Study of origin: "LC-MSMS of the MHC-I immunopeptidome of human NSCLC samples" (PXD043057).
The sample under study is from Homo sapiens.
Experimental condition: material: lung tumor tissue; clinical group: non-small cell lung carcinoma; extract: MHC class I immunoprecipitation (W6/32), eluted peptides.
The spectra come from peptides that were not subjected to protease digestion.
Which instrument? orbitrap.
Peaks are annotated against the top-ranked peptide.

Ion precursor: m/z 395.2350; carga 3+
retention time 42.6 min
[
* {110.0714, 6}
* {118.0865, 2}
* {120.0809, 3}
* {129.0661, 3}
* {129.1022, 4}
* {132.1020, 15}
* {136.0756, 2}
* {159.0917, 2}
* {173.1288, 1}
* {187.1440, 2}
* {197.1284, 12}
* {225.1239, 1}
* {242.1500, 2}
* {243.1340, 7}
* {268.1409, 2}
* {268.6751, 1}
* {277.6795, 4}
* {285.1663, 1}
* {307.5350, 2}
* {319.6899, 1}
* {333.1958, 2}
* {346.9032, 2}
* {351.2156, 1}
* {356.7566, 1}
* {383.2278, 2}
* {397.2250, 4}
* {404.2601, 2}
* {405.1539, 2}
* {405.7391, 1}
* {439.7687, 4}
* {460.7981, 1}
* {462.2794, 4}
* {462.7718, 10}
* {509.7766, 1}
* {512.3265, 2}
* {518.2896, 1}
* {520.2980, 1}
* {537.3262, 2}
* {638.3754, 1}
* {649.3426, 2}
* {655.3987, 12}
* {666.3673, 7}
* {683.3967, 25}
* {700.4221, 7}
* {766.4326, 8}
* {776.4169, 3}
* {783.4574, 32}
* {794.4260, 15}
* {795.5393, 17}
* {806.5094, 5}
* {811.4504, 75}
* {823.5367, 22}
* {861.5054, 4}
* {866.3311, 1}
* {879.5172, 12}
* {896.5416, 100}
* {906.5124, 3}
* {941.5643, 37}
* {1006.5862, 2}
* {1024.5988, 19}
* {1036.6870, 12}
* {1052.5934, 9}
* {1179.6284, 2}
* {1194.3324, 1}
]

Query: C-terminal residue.
L/I (leucine or isoleucine).

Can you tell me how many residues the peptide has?
9 amino acid residues.

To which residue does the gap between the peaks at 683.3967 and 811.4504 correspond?
Delta = 128.0537; match: glutamine (Q) (residue mass 128.0586).

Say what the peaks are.
132.10 -> y1, 285.17 -> b2, 277.68 -> b4²⁺, 683.40 -> b5, 811.45 -> b6, 462.77 -> b7²⁺, 1052.59 -> b8, 242.15 -> y2-H2O, 243.13 -> y2-NH3, 268.14 -> b2-NH3, 537.33 -> b4-NH3, 268.68 -> b4-H2O²⁺, 666.37 -> b5-NH3, 333.20 -> b5-H2O²⁺, 794.43 -> b6-NH3, 397.23 -> b6-H2O²⁺, 518.29 -> b8-NH3²⁺, 655.40 -> a5, 783.46 -> a6, 1024.60 -> a8

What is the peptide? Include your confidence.
QRLREQLQL (confidence 0.99)

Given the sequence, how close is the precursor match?
The m/z should be 395.2350 in theory, so the error is -0.1 ppm.

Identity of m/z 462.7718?
It is b7²⁺ at m/z 462.7718: the first 7 residues (QRLREQL), charge 2+.

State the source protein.
Plectin (PLEC, Q15149), residues 2729 to 2737.